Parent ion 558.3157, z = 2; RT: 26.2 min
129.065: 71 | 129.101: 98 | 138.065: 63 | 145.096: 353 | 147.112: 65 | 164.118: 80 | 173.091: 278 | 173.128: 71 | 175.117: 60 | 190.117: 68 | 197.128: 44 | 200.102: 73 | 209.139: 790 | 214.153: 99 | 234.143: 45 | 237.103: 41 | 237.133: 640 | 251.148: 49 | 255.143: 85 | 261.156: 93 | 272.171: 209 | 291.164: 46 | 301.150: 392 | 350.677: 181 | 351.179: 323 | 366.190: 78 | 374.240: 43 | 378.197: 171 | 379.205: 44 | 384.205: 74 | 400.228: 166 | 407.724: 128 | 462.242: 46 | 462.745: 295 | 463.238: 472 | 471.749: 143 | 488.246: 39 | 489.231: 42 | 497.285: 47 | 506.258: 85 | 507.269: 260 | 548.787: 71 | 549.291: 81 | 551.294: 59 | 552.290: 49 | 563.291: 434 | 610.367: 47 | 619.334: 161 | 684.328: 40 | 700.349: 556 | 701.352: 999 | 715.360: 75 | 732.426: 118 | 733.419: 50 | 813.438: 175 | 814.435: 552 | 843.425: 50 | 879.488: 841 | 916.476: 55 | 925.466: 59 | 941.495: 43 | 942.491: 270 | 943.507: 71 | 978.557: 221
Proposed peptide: HVFILQSGSK
Conf.: very high, 99%
Formula: C51H82N14O14; Explained intensity: 32%; Bonds covered: 9 of 9; Source protein: Ribose-phosphate pyrophosphokinase N-terminal domain-containing protein (CELE_W04G3.5, Q23166); Protein positions: 59-68; Species: Caenorhabditis elegans
What each peak is: 879.49 y8, 209.14 a2, 237.13 b2, 978.56 y9, 378.20 y4, 619.33 y6, 732.43 y7, 129.10 y1-H2O, 506.26 y5, 366.19 b3-H2O, 384.21 b3, 147.11 y1, 497.29 b4, 610.37 b5, 291.16 y3, 234.14 y2, 374.24 internal FIL, 489.23 y5-NH3, 488.25 y5-H2O

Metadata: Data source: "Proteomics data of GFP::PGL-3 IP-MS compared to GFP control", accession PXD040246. The sample was prepared from Caenorhabditis elegans. Sample details: material: embryos; treatment: heat stress (26 °C); extract: GFP-Trap immunoprecipitation. For digestion, trypsin was used. Instrument: Orbitrap Exploris 480; fragmentation: HCD.